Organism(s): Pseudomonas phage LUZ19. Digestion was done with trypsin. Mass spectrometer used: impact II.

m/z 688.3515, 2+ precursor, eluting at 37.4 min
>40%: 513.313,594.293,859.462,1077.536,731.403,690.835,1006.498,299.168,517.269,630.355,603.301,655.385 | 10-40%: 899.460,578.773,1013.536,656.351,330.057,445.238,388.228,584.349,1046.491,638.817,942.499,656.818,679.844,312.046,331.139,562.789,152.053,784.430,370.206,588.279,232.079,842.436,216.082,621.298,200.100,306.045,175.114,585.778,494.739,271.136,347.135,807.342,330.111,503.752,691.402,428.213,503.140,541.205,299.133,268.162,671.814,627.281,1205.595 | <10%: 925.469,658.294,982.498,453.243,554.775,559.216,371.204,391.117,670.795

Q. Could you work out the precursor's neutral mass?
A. It comes to 1374.688 Da, via (m/z − 1.00728) × 2.

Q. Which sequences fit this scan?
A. VAQAM[+15.9949]QTLENVR
Assignment confidence: almost certain

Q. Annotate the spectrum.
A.
299.17 b3
347.14 int. QAM[+15.9949]
370.21 b4
371.20 y3-17
388.23 y3
453.24 b5-64
494.74 y8-18^2
503.75 y8^2
517.27 y4
594.29 y10-18^2
603.30 y10^2
627.28 b6-18
630.36 y5
638.82 y11^2
656.35 p-64^2
679.84 p-17^2
731.40 y6
842.44 y7-17
859.46 y7
942.50 y8-64
1006.50 y8
1013.54 y9-64
1077.54 y9
1205.60 y10

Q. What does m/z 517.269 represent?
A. The ion y4 accounts for m/z 517.269: the last 4 residues (ENVR), charge 1+.

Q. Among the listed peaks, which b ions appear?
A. b3 and b4.

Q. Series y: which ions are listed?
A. y3, y4, y5, y6, y7, y8, y9, y10 and y11.

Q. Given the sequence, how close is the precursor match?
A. Calculation gives m/z 688.3536, hence an error of -3.0 ppm.